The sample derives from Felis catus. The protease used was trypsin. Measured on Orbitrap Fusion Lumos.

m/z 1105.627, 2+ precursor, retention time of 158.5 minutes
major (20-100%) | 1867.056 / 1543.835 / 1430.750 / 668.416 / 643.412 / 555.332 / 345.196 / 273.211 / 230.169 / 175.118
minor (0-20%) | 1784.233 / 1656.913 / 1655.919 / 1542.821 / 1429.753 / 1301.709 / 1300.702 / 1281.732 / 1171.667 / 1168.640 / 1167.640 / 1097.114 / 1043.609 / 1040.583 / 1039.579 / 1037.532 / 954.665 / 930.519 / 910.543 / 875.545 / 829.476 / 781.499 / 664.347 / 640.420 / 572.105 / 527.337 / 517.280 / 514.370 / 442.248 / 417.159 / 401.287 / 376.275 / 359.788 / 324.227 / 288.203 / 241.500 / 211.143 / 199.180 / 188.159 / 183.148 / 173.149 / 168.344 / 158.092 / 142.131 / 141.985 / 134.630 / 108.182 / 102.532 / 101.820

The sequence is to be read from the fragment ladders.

In neutral form, the 2+ precursor at m/z 1105.627 has a mass of 2209.239 Da.

y ladder from the C-terminus, baseline water + proton = 19.018:
y1 175.118: +156.100 = R
y2 288.203: +113.085 = L/I
y3 401.287: +113.084 = L/I
y4 514.370: +113.083 = L/I
y5 643.412: +129.042 = E
y? 829.476: +186.064 = a gap, perhaps W, or A + D, or E + G
y? 930.519: +101.043 = T
y? 1043.609: +113.090 = L/I
y? 1171.667: +128.058 = Q
y? 1300.702: +129.035 = E
y? 1429.753: +129.051 = E
y? 1542.821: +113.068 = L/I
y? 1655.919: +113.098 = L/I
Last y ion to MH+: 554.33 = a gap (residues unknown)

b series, reading in from the N-terminus, initial value a proton (1.007):
b1 345.196: +344.189 = D with the terminal +229.16
b2 442.248: +97.052 = P
b3 555.332: +113.084 = L/I
b4 668.416: +113.084 = L/I
b5 781.499: +113.083 = L/I
b6 910.543: +129.044 = E
b7 1039.579: +129.036 = E
b8 1167.640: +128.061 = Q

Partial sequence: [TMT6plex]-DPLLLEEQLT[gap 186.064]ELLLR. L stands for leucine or isoleucine, which have the same mass.

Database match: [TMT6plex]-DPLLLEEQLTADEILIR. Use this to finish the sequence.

- AD: calculated 186.064, observed 186.064
Its calculated mass is 2209.241 Da, and the precursor gives 2209.239.

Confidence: almost certain
Peak identities: 158.092 y1-NH3, 175.118 y1, 183.148 internal-PL-CO, 211.143 internal-PL, 230.169 cleaved tag, 288.203 y2, 324.227 internal-PLL, 345.196 b1, 401.287 y3, 417.159 internal-TADE, 442.248 b2, 514.370 y4, 527.337 a3, 555.332 b3, 640.420 a4, 643.412 y5, 668.416 b4, 781.499 b5, 829.476 y7, 910.543 b6, 930.519 y8, 1039.579 b7, 1040.583 b7 isotope, 1043.609 y9, 1097.114 precursor-NH3^2+, 1167.640 b8, 1168.640 b8 isotope, 1171.667 y10, 1300.702 y11, 1301.709 y11 isotope, 1429.753 y12, 1542.821 y13, 1655.919 y14